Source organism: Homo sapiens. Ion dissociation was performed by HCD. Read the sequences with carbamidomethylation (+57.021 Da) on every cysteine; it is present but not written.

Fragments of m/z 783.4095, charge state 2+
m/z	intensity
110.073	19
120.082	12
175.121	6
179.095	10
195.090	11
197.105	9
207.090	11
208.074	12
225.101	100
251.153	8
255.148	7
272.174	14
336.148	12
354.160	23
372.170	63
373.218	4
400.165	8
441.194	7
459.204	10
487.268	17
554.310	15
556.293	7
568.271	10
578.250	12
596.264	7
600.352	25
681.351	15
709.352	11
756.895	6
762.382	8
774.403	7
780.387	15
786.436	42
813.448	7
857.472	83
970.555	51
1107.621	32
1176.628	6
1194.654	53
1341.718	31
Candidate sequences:
1. SHFSHLAWINTPR - 99%
Modifications: none | Formula: C72H104N22O18 | Monoisotopic mass: 1564.7899 Da
Fragment matches: 110.073 imm(H); 120.082 imm(F); 175.121 y1; 197.105 a2; 207.090 b2-H2O; 225.101 b2; 251.153 int(HL); 255.148 y2-NH3; 272.174 y2; 354.160 b3-H2O; 372.170 b3; 441.194 b4-H2O; 459.204 b4; 487.268 y4; 554.310 y9²⁺; 568.271 a5; 578.250 b5-H2O; 596.264 b5; 600.352 y5; 681.351 a6; 709.352 b6; 762.382 b7-H2O; 774.403 precursor-H2O²⁺; 780.387 b7; 786.436 y6; 857.472 y7; 970.555 y8; 1107.621 y9; 1176.628 y10-H2O; 1194.654 y10; 1341.718 y11